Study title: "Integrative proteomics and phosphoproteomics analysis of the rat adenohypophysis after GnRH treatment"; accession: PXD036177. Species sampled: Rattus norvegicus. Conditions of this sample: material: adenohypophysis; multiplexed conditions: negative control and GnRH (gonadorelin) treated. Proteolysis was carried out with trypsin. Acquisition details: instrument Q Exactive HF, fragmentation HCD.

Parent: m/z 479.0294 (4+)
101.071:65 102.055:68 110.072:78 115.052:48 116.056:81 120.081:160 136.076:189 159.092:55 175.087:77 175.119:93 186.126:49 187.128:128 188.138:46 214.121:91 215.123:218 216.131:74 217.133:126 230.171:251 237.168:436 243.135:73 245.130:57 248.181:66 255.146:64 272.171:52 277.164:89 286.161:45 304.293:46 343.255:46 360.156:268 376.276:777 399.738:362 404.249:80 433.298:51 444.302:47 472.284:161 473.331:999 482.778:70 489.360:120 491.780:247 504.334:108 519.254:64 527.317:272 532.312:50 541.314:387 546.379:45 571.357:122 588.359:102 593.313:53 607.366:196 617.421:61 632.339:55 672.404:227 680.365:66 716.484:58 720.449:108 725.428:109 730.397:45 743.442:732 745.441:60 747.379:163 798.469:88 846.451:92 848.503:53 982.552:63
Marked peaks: 376.28 = y(1) +K(+229.16), 473.33 = y(2) +P, 237.17 = y(2)++, 588.36 = y(3) +D, 798.47 = b(5), 399.74 = b(5)++, 982.55 = b(7) +PS, 491.78 = b(7)++, 541.31 = b(8)++ +V, 482.78 = b(7)-H2O++, 532.31 = b(8)-H2O++, 217.13 = int(PF-CO), 245.13 = int(PF), 360.16 = int(PFD), 120.08 = Imm-F, 230.17 = cleaved tag
Interpretation: (+229.16)-SRPIDPSVPFDPK(+229.16)
Estimated probability: 0.99
Competing matches: none in contention
Mass error: +3.2 ppm
Precursor neutral mass: 1912.088 Da